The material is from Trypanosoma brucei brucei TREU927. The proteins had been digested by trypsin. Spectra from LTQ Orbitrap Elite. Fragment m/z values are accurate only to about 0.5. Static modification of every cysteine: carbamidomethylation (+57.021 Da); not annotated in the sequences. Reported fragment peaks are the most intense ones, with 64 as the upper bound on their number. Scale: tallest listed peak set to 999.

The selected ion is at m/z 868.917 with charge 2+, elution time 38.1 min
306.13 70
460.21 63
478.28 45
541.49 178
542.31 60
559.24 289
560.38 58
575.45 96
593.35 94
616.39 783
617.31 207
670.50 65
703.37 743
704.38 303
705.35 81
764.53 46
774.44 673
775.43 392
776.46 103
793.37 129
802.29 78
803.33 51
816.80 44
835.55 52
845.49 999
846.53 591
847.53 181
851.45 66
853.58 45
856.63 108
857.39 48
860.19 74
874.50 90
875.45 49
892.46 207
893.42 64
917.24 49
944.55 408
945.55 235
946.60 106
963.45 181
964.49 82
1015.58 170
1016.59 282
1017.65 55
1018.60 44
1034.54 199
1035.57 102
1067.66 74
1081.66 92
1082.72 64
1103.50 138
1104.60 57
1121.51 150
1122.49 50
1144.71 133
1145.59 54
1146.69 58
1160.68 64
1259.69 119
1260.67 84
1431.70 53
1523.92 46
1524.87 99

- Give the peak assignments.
    306.13 y2
  559.24 y5
  616.39 y6
  703.37 y7
  774.44 y8
  845.49 y9
  944.55 y10
  1015.58 y11
  1144.71 y12
  1259.69 y13
  478.28 b5
  593.35 b6
  793.37 b8
  892.46 b9
  963.45 b10
  1034.54 b11
  1121.51 b12
  1431.70 b16
  460.21 b5-H2O
  874.50 b9-H2O
  1016.59 b11-H2O
  1103.50 b12-H2O
  1160.68 b13-H2O
  860.19 precursor-H2O^2+
  560.38 y5 iso1
  617.31 y6 iso1
  704.38 y7 iso1
  775.43 y8 iso1
  846.53 y9 iso1
  893.42 b9 iso1
  945.55 y10 iso1
  964.49 b10 iso1
  1017.65 b11-H2O iso1
  1035.57 b11 iso1
  1104.60 b12-H2O iso1
  1122.49 b12 iso1
  1145.59 y12 iso1
  1260.67 y13 iso1

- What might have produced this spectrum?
  YGGSLDEAVAASGPGVMR, probability 0.99

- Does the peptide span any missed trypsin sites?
  The peptide contains none.

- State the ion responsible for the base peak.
  The ion at m/z 845.49 is y9, corresponding to the last 9 residues (AASGPGVMR), charge 1+.

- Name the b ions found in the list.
  b5, b6, b8, b9, b10, b11, b12 and b16.